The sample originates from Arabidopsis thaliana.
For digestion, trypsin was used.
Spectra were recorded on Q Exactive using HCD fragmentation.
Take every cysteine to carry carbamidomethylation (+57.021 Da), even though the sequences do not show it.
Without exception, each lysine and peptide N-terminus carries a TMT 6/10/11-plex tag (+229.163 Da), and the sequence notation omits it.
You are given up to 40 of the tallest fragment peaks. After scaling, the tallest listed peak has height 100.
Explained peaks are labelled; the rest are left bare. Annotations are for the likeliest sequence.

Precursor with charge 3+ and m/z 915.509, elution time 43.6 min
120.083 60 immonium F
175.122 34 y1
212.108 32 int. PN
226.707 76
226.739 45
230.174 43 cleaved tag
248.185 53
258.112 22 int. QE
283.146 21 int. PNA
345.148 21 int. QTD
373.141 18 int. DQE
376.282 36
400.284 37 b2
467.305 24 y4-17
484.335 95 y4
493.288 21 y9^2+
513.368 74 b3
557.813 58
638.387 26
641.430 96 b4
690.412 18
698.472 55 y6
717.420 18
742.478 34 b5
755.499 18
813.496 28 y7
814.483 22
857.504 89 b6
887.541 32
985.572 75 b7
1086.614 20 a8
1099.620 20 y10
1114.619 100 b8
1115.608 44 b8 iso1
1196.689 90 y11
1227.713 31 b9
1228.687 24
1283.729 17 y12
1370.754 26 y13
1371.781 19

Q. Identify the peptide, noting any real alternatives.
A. GLIQTDQELFSSPNATDTIPLVR
Match probability: 99%

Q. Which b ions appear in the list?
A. b2, b3, b4, b5, b6, b7, b8 and b9.

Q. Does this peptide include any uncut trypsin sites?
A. No missed cleavages.